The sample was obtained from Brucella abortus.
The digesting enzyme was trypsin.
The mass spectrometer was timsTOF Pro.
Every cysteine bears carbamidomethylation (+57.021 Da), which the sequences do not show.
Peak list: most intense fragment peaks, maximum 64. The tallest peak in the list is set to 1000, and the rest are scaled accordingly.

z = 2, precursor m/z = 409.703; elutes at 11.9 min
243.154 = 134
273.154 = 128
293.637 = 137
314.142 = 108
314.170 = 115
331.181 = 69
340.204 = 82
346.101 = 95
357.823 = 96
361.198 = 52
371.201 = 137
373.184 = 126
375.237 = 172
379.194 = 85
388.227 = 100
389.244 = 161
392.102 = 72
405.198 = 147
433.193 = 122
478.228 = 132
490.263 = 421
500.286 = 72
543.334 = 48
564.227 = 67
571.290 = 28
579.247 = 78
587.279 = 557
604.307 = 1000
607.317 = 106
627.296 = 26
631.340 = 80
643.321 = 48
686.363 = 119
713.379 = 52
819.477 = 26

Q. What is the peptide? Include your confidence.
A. DVNDLSR (highly likely)

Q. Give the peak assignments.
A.
- 375.237: y3
- 490.263: y4
- 587.279: y5-NH3
- 604.307: y5

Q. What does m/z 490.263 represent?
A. The identity of the m/z 490.263 peak is y4: the last 4 residues (DLSR), charge 1+.

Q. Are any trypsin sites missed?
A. The peptide contains none.

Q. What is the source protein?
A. Acetolactate synthase (ilvB, Q57CB8), residues 154 to 160.

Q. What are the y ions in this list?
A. y3, y4 and y5.